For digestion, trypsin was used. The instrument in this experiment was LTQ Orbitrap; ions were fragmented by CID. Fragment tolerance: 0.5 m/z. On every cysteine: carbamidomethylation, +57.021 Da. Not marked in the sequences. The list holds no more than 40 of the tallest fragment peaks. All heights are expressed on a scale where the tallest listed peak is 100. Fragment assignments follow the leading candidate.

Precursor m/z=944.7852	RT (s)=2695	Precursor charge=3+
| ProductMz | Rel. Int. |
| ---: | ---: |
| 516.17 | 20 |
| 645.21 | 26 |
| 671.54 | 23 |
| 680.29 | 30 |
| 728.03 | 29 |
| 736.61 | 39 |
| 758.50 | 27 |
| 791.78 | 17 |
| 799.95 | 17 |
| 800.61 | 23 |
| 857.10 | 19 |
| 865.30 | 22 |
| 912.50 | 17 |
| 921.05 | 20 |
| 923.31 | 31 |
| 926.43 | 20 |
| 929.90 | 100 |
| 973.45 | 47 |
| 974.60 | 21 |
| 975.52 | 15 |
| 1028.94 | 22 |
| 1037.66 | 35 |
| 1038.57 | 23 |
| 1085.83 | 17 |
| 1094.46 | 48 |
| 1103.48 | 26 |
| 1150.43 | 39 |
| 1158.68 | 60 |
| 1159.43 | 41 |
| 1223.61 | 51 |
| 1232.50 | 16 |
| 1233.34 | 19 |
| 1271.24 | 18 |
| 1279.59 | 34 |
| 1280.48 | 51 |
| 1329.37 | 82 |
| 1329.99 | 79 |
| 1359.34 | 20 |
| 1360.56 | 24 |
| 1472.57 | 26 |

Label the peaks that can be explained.
929.90 is b15++, 1329.37 is b22++, 1158.68 is b19++, 1280.48 is y21++ or b21++, 1223.61 is b20++, 1094.46 is b18++, 973.45 is b16++, 736.61 is b12++, 1037.66 is b17++, 680.29 is b11++, 758.50 is y6, 645.21 is y5, 1472.57 is b12, 1103.48 is y9, 1360.56 is y11, 800.61 is b13++, 1028.94 is y17++ or b17-H2O++, 865.30 is b14++, 921.05 is b15-H2O++, 516.17 is y4, 1271.24 is y21-H2O++ or b21-H2O++, 791.78 is b13-H2O++, 1232.50 is y10

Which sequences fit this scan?
WSEM(+15.99)VQHAM(+15.99)NLLQEESELEEIVR
Confidence: 0.99

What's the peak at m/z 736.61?
The m/z 736.61 peak is b12++, meaning the first 12 residues (WSEMVQHAMNLL), charge 2+.

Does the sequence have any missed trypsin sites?
None were missed.

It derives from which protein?
V-type ATP synthase alpha chain (atpA, A0A2T5IRF4), residues 453 to 475.

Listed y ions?
y4, y5, y6, y9, y10 and y11.